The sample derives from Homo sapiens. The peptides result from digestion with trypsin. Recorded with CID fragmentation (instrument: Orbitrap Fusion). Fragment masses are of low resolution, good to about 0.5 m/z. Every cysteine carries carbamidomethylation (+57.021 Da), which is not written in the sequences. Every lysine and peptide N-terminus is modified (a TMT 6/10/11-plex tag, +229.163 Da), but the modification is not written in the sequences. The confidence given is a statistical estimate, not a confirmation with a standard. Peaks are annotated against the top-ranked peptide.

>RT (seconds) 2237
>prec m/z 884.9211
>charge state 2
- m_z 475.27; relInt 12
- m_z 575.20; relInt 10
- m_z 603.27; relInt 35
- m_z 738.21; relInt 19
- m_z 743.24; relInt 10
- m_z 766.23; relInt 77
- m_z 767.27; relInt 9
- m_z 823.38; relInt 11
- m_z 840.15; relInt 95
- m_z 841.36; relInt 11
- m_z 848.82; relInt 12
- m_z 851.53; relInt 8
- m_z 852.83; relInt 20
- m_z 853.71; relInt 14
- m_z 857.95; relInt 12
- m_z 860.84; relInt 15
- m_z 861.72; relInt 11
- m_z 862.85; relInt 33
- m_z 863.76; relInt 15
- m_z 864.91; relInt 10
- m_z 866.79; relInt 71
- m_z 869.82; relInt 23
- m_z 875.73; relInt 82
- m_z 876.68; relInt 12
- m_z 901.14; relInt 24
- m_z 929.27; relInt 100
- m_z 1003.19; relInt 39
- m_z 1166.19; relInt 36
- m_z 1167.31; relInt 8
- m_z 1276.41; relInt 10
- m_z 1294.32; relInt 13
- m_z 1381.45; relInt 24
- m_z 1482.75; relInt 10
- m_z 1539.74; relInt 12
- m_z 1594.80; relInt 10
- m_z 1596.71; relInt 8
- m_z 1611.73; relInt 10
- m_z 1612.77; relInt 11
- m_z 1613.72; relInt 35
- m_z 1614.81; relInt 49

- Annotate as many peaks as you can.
  743.24 -> y7; 840.15 -> y8 +P; 1003.19 -> y9 +Y; 1166.19 -> y10 +Y; 1294.32 -> y11 +Q; 1381.45 -> y12 +S; 475.27 -> b3 +GTS; 603.27 -> b4 +Q; 766.23 -> b5 +Y; 929.27 -> b6 +Y; 1276.41 -> b9 +PSY; 1594.80 -> b13; 575.20 -> a4; 738.21 -> a5; 875.73 -> precursor-18^2+; 767.27 -> b5 isotope; 1167.31 -> y10 isotope

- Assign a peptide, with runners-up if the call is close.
  GTSQYYPSYSGSSR
Estimated confidence: very strong
Next best: none in contention

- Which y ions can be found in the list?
  y7, y8, y9, y10, y11 and y12.